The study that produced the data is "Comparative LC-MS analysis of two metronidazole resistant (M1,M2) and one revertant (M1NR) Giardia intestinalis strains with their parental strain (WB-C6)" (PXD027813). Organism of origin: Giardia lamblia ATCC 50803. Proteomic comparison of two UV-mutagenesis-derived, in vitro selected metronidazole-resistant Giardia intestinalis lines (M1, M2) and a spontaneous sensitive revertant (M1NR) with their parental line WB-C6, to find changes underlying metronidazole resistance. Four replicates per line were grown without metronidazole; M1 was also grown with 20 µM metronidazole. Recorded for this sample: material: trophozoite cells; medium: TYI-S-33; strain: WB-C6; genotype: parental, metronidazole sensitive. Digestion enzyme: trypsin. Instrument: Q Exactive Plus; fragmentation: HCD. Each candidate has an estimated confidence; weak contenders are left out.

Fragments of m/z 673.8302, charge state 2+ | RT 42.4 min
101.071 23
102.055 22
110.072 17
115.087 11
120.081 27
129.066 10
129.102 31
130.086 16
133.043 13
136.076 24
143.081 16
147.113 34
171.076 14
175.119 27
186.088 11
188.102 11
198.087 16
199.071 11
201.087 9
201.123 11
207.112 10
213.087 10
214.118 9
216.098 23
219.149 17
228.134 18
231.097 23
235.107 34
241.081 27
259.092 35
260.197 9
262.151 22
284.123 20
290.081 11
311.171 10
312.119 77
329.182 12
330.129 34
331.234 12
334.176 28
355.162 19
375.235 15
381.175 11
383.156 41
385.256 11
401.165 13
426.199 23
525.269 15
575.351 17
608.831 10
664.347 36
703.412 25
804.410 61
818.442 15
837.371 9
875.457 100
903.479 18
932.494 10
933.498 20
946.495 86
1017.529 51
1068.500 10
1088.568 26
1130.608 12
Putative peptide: EEAAAGDQSLLSR (near certain)
Share of listed intensity explained: 56%
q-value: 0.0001
From protein: Uncharacterized protein (GL50803_0017474, A8BFB7)
Measured neutral mass: 1345.646 Da
Interpreted peaks: 101.071 (imm Q); 102.055 (a1+); 115.087 (int. AA-CO); 129.066 (int. AG); 143.081 (int. AA); 175.119 (y1+); 188.102 (int. QS-CO); 198.087 (int. QS-H2O); 201.087 (int. EA); 201.123 (int. SL); 214.118 (int. AAA); 216.098 (int. QS); 231.097 (a2+); 241.081 (b2-H2O+); 259.092 (b2+); 262.151 (y2+); 311.171 (int. QSL-H2O); 312.119 (b3-H2O+); 329.182 (int. QSL); 330.129 (b3+); 375.235 (y3+); 383.156 (b4-H2O+); 401.165 (b4+); 575.351 (y5+); 703.412 (y6+); 818.442 (y7+); 875.457 (y8+); 946.495 (y9+); 1017.529 (y10+); 1088.568 (y11+)